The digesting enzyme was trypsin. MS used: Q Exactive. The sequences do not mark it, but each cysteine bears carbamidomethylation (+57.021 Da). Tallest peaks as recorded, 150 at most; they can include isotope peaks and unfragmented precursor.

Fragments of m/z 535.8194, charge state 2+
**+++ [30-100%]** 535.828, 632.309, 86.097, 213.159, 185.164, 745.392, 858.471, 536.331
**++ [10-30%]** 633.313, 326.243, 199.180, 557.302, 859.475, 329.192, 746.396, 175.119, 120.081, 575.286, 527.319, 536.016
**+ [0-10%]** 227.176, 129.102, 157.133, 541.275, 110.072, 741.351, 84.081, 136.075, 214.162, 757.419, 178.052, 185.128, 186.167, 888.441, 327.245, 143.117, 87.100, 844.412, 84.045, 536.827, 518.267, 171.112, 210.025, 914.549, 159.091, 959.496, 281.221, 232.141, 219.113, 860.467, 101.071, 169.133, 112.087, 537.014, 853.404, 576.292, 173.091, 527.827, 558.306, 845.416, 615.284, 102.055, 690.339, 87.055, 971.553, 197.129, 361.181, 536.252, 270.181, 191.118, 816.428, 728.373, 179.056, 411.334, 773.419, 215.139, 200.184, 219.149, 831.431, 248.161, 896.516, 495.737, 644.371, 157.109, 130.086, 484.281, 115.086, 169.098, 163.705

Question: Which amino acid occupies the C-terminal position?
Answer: Residue: arginine (R).

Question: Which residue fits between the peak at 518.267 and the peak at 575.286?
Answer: Peak-to-peak difference 57.019; matches glycine (G), residue mass 57.021.

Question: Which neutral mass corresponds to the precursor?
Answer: That works out to 1069.624 Da: (m/z − 1.00728) × 2.

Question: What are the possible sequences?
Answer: VLLIGGGAQSR
Confidence: almost certain, 99%

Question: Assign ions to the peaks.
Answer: 84.05 Imm-Q-NH3, 86.10 Imm-L/I, 87.10 Imm-L/I isotope, 101.07 Imm-Q, 112.09 Imm-R-NH3, 143.12 internal IG-CO, 157.11 y1-H2O, 171.11 internal IG, 175.12 y1, 185.16 a2, 186.17 a2 isotope, 199.18 internal LL-CO, 200.18 internal LL-CO isotope, 213.16 b2, 214.16 b2 isotope, 227.18 internal LL, 326.24 b3, 327.25 b3 isotope, 518.27 y5, 575.29 y6, 576.29 y6 isotope, 615.28 y7-NH3, 632.31 y7, 633.31 y7 isotope, 728.37 y8-NH3, 745.39 y8, 746.40 y8 isotope, 858.47 y9, 859.48 y9 isotope, 896.52 b10, 971.55 y10

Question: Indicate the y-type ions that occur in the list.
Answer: y1, y5, y6, y7, y8, y9 and y10.

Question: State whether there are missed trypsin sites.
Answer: No site was missed.

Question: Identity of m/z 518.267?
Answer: Peak m/z 518.267 -> y5: the last 5 residues (GAQSR), charge 1+.